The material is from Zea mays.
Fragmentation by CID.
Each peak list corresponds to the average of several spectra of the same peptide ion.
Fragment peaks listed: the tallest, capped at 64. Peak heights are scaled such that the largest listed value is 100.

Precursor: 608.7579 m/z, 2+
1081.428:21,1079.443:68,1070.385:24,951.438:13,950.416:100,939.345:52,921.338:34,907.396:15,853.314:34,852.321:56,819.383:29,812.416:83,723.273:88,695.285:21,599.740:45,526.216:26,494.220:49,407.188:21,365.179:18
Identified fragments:
365.179,y_3
494.220,y_4
599.740,prec-H2O++
695.285,a_7
723.273,b_7
852.321,b_8
853.314,b_8 iso1
907.396,y_8
921.338,b_9-H2O
939.345,b_9
1070.385,b_10
1079.443,y_10
Ranking:
#1 HGDC(cam)GPVESMK (confidence 0.99)
PTMs: carbamidomethylation on C4 | Chemical formula: C48H77N15O18S2 | Theoretical neutral mass: 1215.5012 Da | Explained intensity: 63% | Stretches of unproven order: G2-D3, C4-V7